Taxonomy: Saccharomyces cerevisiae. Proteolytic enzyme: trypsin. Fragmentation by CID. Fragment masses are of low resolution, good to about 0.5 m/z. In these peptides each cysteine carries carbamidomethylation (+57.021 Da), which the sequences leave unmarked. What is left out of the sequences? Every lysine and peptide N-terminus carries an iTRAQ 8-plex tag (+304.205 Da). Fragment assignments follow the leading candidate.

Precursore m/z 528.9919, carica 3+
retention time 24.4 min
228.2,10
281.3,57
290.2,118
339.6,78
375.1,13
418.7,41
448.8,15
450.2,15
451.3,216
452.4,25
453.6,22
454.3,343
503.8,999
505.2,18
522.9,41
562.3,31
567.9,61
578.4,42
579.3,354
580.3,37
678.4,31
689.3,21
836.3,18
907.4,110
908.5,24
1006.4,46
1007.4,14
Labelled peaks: 451.3 y1+ +K, 579.3 y2+ +Q, 290.2 y2++, 678.4 y3+ +V, 339.6 y3++, 689.3 b4+, 418.7 b5++ +F, 907.4 b6+ +A, 454.3 b6++, 1006.4 b7+ +V, 503.8 b7++, 567.9 b8++ +Q, 562.3 y2-NH3+, 452.4 y1+ isotope, 580.3 y2+ isotope, 908.5 b6+ isotope, 1007.4 b7+ isotope
ID: VAVDFAVQK
Estimated confidence: almost certain, 99%
Modifications: only the fixed ones
Calculated mass: 1583.9497 Da
Precursor mass error: +2.7 ppm
Intensity explained: 91%
Bonds covered: 5 of 8
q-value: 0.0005
Precursor neutral mass: 1583.954 Da
Residues the ladder does not order: V1-D4